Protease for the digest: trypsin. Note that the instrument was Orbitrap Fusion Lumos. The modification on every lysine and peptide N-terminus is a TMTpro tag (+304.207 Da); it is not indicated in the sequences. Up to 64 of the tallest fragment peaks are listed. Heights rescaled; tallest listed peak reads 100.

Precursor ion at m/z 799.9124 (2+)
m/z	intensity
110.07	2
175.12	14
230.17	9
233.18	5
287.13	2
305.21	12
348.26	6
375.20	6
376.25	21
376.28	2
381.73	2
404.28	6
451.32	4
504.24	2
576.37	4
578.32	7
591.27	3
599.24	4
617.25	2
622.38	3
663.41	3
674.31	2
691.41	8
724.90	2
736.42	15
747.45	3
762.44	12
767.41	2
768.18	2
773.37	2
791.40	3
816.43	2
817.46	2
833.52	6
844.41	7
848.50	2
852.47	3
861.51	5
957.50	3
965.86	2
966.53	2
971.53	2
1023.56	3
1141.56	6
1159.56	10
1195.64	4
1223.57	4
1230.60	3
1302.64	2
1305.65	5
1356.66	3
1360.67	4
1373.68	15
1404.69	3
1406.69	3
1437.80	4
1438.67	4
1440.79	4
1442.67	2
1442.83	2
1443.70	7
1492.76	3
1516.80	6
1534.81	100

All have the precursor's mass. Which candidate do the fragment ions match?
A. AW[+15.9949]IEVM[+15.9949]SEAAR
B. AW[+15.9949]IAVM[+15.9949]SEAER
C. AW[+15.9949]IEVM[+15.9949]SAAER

B: AW[+15.9949]IAVM[+15.9949]SEAER. Matched ions (b and y): 5 for A, 10 for B and 6 for C.

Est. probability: 0.90
Fragment assignments: 175.12 y1 | 287.13 y2-NH3 | 305.21 whole tag | 348.26 a1 | 375.20 y3 | 376.25 b1 | 504.24 y4 | 578.32 b2 | 591.27 y5 | 663.41 a3 | 674.31 y6-CH4SO | 691.41 b3 | 762.44 b4 | 773.37 y7-CH4SO | 791.40 precursor-NH3++ | 833.52 a5 | 844.41 y8-CH4SO | 861.51 b5 | 957.50 y9-CH4SO | 1159.56 y10-CH4SO | 1223.57 y10 | 1406.69 b10-H2O